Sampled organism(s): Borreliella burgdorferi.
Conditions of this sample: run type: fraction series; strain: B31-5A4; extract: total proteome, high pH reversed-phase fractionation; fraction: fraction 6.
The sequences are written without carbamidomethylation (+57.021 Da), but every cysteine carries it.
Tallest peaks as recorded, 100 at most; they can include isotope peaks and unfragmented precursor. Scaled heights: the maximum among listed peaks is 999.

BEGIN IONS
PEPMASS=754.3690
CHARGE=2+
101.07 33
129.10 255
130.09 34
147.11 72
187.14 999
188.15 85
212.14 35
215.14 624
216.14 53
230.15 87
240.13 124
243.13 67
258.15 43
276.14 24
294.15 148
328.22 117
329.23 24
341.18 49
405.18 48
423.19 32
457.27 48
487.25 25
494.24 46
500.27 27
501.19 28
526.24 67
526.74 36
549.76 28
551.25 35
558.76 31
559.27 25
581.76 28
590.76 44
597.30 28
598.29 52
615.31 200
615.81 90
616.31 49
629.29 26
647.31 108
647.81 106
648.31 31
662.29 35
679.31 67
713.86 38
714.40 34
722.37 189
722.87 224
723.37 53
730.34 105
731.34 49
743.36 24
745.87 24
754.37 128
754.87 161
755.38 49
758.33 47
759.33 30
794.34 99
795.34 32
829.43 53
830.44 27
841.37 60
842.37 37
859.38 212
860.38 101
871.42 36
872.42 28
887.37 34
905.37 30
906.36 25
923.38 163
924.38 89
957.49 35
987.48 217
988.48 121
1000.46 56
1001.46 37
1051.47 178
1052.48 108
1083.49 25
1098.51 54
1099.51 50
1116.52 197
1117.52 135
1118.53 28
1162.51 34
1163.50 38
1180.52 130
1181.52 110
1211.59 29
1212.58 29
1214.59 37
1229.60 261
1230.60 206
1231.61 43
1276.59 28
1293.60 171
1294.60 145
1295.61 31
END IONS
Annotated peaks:
| m/z | ion |
|---|---|
| 101.07 | immonium Q |
| 129.10 | y1-H2O |
| 130.09 | y1-NH3 |
| 147.11 | y1 |
| 187.14 | a2 |
| 188.15 | a2 isotope |
| 215.14 | b2 |
| 216.14 | b2 isotope |
| 230.15 | y2-CH4SO |
| 240.13 | EK-H2O internal |
| 243.13 | LE internal |
| 258.15 | EK internal |
| 276.14 | y2-H2O |
| 294.15 | y2 |
| 328.22 | b3 |
| 329.23 | b3 isotope |
| 405.18 | y3-H2O |
| 423.19 | y3 |
| 457.27 | b4 |
| 487.25 | y4-CH4SO |
| 494.24 | y8-CH4SO++ |
| 500.27 | LEKE internal |
| 501.19 | EDQQ internal |
| 526.24 | y8++ |
| 526.74 | y8++ isotope |
| 551.25 | y4 |
| 558.76 | y9-CH4SO++ |
| 559.27 | y9-CH4SO++ isotope |
| 581.76 | y9-H2O++ |
| 590.76 | y9++ |
| 615.31 | y5-CH4SO |
| 616.31 | y5-CH4SO isotope |
| 647.31 | y10++ |
| 647.81 | y10++ isotope |
| 648.31 | y10++ 2nd isotope |
| 662.29 | y5-NH3 |
| 679.31 | y5 |
| 714.40 | b6 |
| 722.37 | precursor-CH4SO++ |
| 722.87 | precursor-CH4SO++ isotope |
| 723.37 | precursor-CH4SO++ 2nd isotope |
| 730.34 | y6-CH4SO |
| 731.34 | y6-CH4SO isotope |
| 754.37 | precursor++ |
| 754.87 | precursor++ isotope |
| 755.38 | precursor++ 2nd isotope |
| 794.34 | y6 |
| 795.34 | y6 isotope |
| 829.43 | b7 |
| 830.44 | b7 isotope |
| 859.38 | y7-CH4SO |
| 860.38 | y7-CH4SO isotope |
| 905.37 | y7-H2O |
| 906.36 | y7-H2O isotope |
| 923.38 | y7 |
| 924.38 | y7 isotope |
| 957.49 | b8 |
| 987.48 | y8-CH4SO |
| 988.48 | y8-CH4SO isotope |
| 1051.47 | y8 |
| 1052.48 | y8 isotope |
| 1116.52 | y9-CH4SO |
| 1117.52 | y9-CH4SO isotope |
| 1118.53 | y9-CH4SO 2nd isotope |
| 1162.51 | y9-H2O |
| 1163.50 | y9-H2O isotope |
| 1180.52 | y9 |
| 1181.52 | y9 isotope |
| 1214.59 | b10 |
| 1229.60 | y10-CH4SO |
| 1230.60 | y10-CH4SO isotope |
| 1231.61 | y10-CH4SO 2nd isotope |
| 1276.59 | y10-NH3 |
| 1293.60 | y10 |
| 1294.60 | y10 isotope |
| 1295.61 | y10 2nd isotope |
Peptide matches:
- TILEKEDQQEM(ox)K	firm
Monoisotopic mass: 1506.7236 Da
Mass error: -0.1 ppm
Bond coverage: 10 of 11
Measured neutral mass: 1506.723 Da